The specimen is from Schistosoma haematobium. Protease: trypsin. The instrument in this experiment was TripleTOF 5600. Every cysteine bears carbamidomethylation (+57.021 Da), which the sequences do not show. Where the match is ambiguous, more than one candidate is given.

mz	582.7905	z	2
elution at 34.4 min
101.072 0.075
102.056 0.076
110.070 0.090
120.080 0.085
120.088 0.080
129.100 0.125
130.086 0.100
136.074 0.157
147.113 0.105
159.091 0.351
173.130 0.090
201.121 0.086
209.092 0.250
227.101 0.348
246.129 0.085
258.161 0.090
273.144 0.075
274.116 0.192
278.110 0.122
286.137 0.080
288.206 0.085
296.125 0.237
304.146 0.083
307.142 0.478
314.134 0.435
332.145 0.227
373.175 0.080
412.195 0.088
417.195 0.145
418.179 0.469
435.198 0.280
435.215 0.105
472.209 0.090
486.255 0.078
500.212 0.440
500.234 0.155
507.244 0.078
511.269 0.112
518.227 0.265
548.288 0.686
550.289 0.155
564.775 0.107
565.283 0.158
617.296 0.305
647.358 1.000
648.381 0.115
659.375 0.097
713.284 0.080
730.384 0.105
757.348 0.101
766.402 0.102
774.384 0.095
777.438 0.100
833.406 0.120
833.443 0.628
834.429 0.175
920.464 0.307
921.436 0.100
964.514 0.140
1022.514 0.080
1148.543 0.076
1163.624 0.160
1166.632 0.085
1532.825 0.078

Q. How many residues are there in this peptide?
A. 9 residues in total.

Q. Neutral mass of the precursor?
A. 1163.566 Da, obtained as 2 × (m/z − 1.00728).

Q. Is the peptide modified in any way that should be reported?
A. Yes, it has acetylation on the N-terminus.

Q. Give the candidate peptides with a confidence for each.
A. [Acetyl]-TTSWVLQCK - confident

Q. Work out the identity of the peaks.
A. imm. Q (101.072); y(1)-NH3 (130.086); y(1) (147.113); imm. W (159.091); b(2)-H2O (227.101); a(3) (304.146); y(2) (307.142); b(3)-H2O (314.134); b(3) (332.145); y(3)-H2O (417.195); y(3)-NH3 (418.179); y(3) (435.198); b(4)-H2O (500.212); y(8)(2+) (511.269); b(4) (518.227); y(4) (548.288); b(5) (617.296); y(5) (647.358); b(6) (730.384); y(6) (833.443); y(7) (920.464)

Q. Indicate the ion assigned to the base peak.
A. m/z 647.358: y(5), the last 5 residues (VLQCK), charge 1+.